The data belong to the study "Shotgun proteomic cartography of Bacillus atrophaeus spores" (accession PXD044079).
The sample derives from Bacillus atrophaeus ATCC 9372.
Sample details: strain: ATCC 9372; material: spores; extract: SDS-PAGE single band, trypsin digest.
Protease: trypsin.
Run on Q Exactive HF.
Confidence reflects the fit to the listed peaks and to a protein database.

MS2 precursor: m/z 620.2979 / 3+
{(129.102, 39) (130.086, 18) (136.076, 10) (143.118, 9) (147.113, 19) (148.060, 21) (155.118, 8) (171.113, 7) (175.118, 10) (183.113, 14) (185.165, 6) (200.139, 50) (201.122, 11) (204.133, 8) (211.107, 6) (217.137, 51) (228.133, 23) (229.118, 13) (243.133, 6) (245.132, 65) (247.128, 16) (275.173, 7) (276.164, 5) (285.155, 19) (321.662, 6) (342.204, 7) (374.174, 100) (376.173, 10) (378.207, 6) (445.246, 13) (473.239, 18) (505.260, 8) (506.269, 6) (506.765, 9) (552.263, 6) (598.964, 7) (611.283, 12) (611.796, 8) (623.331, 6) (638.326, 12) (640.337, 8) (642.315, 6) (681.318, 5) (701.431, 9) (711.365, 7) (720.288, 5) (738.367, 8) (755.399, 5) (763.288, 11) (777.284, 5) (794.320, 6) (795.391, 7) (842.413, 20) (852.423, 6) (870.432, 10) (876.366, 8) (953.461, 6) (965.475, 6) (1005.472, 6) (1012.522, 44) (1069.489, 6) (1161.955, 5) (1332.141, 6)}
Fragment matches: y1 at 147.11; y2 at 204.13; y5 at 505.26; y6 at 642.32; y6++ at 321.66; y7 at 755.40; y7++ at 378.21; y8 at 870.43; b6 at 763.29; b7 at 876.37; y1-H2O at 129.10; y1-NH3 at 130.09; y7-NH3 at 738.37; y8-H2O at 852.42; prec-CH4SO+++ at 598.96
Call: KDM(+15.99)QDELLDLHDSVGK (prob. 90%)
Mods: oxidation on M3
Elemental formula: C77H127N21O30S
Precursor mass error: -3.2 ppm
Intensity explained: 19%
Bonds covered: 8 of 15
Protein match: Quaternary amine transport ATP-binding protein (BATR1942_20135, A0ABM5M468)
Organism: Bacillus atrophaeus
Precursor neutral mass: 1857.872 Da
Residues the ladder does not order: K1-E6, D12-V14